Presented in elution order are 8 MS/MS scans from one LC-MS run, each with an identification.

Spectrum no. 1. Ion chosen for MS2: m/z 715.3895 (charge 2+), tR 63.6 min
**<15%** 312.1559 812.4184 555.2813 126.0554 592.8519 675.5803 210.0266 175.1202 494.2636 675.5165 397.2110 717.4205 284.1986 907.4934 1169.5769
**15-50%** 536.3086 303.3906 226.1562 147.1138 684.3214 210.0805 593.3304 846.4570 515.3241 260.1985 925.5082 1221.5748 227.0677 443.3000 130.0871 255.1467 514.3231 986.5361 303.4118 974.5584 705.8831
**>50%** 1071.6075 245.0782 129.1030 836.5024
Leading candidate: EDIPKEEAEKLK picked at isotope +1 [high, 99%]
Backbone bonds with an ion: 7 of 11; Order not shown by the fragments: E1-D2, E7-K10
Peak annotations: 147.1138 y1; 260.1985 y2; 717.4205 y6; 846.4570 y7; 974.5584 y8; 1071.6075 y9; 536.3086 y9 2+; 592.8519 y10 2+; 245.0782 b2; 1169.5769 b10; 129.1030 y1-H2O; 130.0871 y1-NH3; 227.0677 b2-H2O; 705.8831 p-H2O 2+; 226.1562 int PK; 555.2813 int PKEEA; 684.3214 int PKEEAE

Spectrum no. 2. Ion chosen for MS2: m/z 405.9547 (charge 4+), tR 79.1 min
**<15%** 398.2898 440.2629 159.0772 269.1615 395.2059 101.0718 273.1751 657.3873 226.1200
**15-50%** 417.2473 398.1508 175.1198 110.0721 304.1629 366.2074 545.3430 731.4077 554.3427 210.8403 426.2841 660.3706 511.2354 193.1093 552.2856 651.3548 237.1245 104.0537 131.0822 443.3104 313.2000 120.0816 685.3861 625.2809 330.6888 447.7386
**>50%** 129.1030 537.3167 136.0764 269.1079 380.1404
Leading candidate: HMELNTYADKIER picked at isotope +1 [high, 99%]
Backbone bonds with an ion: 11 of 12; Order not shown by the fragments: H1-M2
Peak annotations: 175.1198 y1; 304.1629 y2; 417.2473 y3; 545.3430 y4; 273.1751 y4 2+; 660.3706 y5; 330.6888 y5 2+; 731.4077 y6; 366.2074 y6 2+; 447.7386 y7 2+; 269.1079 b2; 398.1508 b3; 511.2354 b4; 625.2809 b5; 380.1404 b3-H2O; 104.0537 imm(M); 110.0721 imm(H); 136.0764 imm(Y)

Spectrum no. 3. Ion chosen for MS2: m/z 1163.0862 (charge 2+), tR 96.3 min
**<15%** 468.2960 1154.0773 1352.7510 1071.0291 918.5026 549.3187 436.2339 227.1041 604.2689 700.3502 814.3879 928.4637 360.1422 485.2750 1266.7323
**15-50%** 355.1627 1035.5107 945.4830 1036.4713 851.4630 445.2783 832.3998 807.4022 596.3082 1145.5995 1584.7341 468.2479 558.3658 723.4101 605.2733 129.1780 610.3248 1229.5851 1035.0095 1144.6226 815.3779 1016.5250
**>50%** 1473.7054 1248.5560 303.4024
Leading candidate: LAAPEQLQPKPDNDEELGFGR picked at isotope +1 [fairly high, 90%]
Backbone bonds with an ion: 9 of 20; Order not shown by the fragments: L1-A3, P4-Q6, P9-K10, P11-D12, N13-D14, G18-R21
Peak annotations: 436.2339 y4; 549.3187 y5; 807.4022 y7; 1036.4713 y9; 1248.5560 y11; 1473.7054 y13; 1035.0095 y18 2+; 610.3248 b6; 723.4101 b7; 851.4630 b8; 1584.7341 y14-NH3; 1154.0773 p-NH3 2+; 227.1041 int PE; 355.1627 int PEQ; 468.2479 int PEQL; 596.3082 int PEQLQ; 1035.5107 y18 2+ 13C

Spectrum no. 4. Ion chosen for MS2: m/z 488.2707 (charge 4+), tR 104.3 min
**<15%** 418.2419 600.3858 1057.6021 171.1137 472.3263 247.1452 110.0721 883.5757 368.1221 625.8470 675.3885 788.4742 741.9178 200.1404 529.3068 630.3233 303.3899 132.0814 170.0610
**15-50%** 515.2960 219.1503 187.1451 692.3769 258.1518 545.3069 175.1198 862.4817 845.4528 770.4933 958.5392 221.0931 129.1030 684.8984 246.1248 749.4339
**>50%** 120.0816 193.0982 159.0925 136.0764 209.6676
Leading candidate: GYFVNPTIVLSKDPKDR picked at isotope +1 [high, 99%]
Backbone bonds with an ion: 10 of 16; Order not shown by the fragments: G1-Y2, F3-V4, P6-I8, S11-K12, K15-D16
Peak annotations: 175.1198 y1; 418.2419 y3; 515.2960 y4; 258.1518 y4 2+; 630.3233 y5; 845.4528 y7; 958.5392 y8; 1057.6021 y9; 529.3068 y9 2+; 684.8984 y12 2+; 741.9178 y13 2+; 221.0931 b2; 193.0982 a2; 219.1503 int FV-CO; 247.1452 int FV; 120.0816 imm(F); 136.0764 imm(Y)

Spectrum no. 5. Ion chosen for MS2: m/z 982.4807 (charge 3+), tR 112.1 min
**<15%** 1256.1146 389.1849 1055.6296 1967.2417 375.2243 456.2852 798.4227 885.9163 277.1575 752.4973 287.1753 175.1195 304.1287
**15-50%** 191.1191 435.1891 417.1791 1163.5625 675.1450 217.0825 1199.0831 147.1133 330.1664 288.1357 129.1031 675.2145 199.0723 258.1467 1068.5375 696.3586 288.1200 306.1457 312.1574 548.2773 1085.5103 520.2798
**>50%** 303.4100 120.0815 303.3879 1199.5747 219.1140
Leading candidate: FASEIAGVDDLGTTGRGNDMQIGTYVEK picked at isotope +1 [fairly high, 90%]
Backbone bonds with an ion: 10 of 27; Order not shown by the fragments: F1-A2, G7-V8, D9-D19, M20-I22, G23-Y25, V26-E27
Peak annotations: 147.1133 y1; 375.2243 y3; 696.3586 y6; 1068.5375 y9; 1085.5103 y20 2+; 1163.5625 y22 2+; 1199.0831 y23 2+; 219.1140 b2; 306.1457 b3; 435.1891 b4; 548.2773 b5; 129.1031 y1-H2O; 258.1467 y2-H2O; 520.2798 y4-H2O; 288.1357 b3-H2O; 417.1791 b4-H2O; 191.1191 a2; 199.0723 int SE-H2O; 217.0825 int SE; 288.1200 int ASE; 312.1574 int SEI-H2O; 330.1664 int SEI; 120.0815 imm(F); 1199.5747 y23 2+ 13C

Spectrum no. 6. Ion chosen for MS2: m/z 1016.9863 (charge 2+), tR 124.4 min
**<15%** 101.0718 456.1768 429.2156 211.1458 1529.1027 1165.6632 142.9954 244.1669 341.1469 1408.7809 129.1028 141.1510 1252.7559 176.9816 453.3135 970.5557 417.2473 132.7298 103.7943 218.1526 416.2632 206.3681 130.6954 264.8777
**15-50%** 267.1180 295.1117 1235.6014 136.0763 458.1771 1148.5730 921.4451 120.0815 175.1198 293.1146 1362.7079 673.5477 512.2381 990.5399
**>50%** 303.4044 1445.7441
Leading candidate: MYYEPLSNINNEFIER picked at isotope +1 [high, 99%]
Backbone bonds with an ion: 8 of 15; Order not shown by the fragments: M1-Y2, P5-L6, N8-I9, N10-F13, I14-E15
Peak annotations: 175.1198 y1; 417.2473 y3; 921.4451 y7; 1148.5730 y9; 1235.6014 y10; 1445.7441 y12; 295.1117 b2; 458.1771 b3; 267.1180 a2; 211.1458 int PL; 293.1146 int YE; 456.1768 int YYE; 120.0815 imm(F); 136.0763 imm(Y)

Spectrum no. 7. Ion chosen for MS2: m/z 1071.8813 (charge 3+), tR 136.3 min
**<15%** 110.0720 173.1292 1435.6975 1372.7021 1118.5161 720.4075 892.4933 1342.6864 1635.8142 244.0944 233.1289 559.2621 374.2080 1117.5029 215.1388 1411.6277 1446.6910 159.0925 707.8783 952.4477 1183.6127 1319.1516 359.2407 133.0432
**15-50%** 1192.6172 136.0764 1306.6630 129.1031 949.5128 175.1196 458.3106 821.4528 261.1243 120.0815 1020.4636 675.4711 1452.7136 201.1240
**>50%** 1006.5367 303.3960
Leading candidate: ISPYVTHKFNNLYSLENWGGATFDVALR picked at isotope +1 [fairly high, 95%]
Backbone bonds with an ion: 14 of 27; Order not shown by the fragments: I1-S2, P3-L12, S14-L15, F23-D24, A26-L27
Peak annotations: 175.1196 y1; 359.2407 y3; 458.3106 y4; 720.4075 y6; 821.4528 y7; 892.4933 y8; 949.5128 y9; 1006.5367 y10; 1192.6172 y11; 1306.6630 y12; 1435.6975 y13; 1635.8142 y15; 201.1240 b2; 707.8783 b12 2+; 173.1292 a2; 233.1289 int PY-CO; 244.0944 int EN; 261.1243 int PY; 110.0720 imm(H); 120.0815 imm(F); 136.0764 imm(Y); 159.0925 imm(W)

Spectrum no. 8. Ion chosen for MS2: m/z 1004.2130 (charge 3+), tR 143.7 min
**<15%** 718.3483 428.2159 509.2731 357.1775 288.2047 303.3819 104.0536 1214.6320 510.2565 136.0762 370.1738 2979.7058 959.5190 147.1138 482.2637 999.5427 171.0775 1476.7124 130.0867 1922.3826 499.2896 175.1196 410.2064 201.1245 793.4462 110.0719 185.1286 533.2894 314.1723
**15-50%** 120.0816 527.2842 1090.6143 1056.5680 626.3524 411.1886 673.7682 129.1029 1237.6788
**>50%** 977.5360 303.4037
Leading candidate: QLDAVVGPNTILSSSTSTFLPSLFSADLK picked at isotope +2 [fairly high, 85%]
Backbone bonds with an ion: 10 of 28; Order not shown by the fragments: Q1-D3, G7-T18, P21-S22, L23-F24, S25-L28
Peak annotations: 147.1138 y1; 533.2894 y5; 793.4462 y7; 977.5360 y9; 1090.6143 y10; 1237.6788 y11; 357.1775 b3; 428.2159 b4; 527.2842 b5; 626.3524 b6; 129.1029 y1-H2O; 130.0867 y1-NH3; 959.5190 y9-H2O; 410.2064 b4-H2O; 411.1886 b4-NH3; 509.2731 b5-H2O; 510.2565 b5-NH3; 499.2896 a5; 201.1245 int LS; 370.1738 int GPNT; 120.0816 imm(F)

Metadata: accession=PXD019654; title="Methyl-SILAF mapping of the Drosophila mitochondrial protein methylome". Species sampled: Drosophila melanogaster. Proteins were subjected to digestion with trypsin. The fragmentation method was HCD.